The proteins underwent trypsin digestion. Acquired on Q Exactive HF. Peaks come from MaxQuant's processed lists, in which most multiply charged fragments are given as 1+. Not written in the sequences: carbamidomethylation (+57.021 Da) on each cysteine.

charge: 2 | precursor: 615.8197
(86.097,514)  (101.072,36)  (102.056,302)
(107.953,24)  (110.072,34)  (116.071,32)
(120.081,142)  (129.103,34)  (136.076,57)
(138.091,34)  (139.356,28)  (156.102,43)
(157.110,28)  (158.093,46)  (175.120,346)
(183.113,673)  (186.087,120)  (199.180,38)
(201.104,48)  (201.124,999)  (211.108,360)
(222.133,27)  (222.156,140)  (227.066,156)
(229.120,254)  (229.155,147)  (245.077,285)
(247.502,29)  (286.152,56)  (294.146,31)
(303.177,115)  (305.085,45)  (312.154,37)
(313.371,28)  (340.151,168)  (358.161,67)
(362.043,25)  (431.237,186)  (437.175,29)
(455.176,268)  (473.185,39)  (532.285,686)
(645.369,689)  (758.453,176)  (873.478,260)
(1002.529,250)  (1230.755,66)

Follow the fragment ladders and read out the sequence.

The precursor has m/z 615.8197 and charge 2+, which gives a neutral mass of 1229.625 Da.

Beginning at water plus a proton (19.018), read the y ions from the C-terminus:
y1 175.120: +156.102 = R
y2 303.177: +128.057 = Q
y3 431.237: +128.060 = Q
y4 532.285: +101.048 = T
y5 645.369: +113.084 = L/I
y6 758.453: +113.084 = L/I
y7 873.478: +115.025 = D
y8 1002.529: +129.051 = E
What is left from the last y ion to MH+: 228.10 = possibly D + L/I, or E + V, or M + P, or N + N (order not shown)

Here is the b series, read from the N-terminus and starting from a proton (1.007):
b2 229.120: +228.113 = possibly D + L/I, or E + V, or M + P (order not shown)
b3 358.161: +129.041 = E
b4 473.185: +115.024 = D

Reading, N- to C-terminus: [228.113 Da]EDLLTQQR (unresolved stretches are given as masses). I and L are not distinguished.

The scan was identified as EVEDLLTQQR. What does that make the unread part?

228.113: EV, 228.111 by calculation
Total: 1229.625 Da calculated, 1229.625 Da from the precursor.

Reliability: 0.99
Peak assignments: 86.097 imm L/I; 101.072 imm Q; 102.056 a1; 157.110 y1-H2O; 158.093 y1-NH3; 175.120 y1; 201.124 a2; 211.108 b2-H2O; 227.066 internal ED-H2O; 229.120 b2; 245.077 internal ED; 286.152 y2-NH3; 303.177 y2; 340.151 b3-H2O; 358.161 b3; 431.237 y3; 455.176 b4-H2O; 473.185 b4; 532.285 y4; 645.369 y5; 758.453 y6; 873.478 y7; 1002.529 y8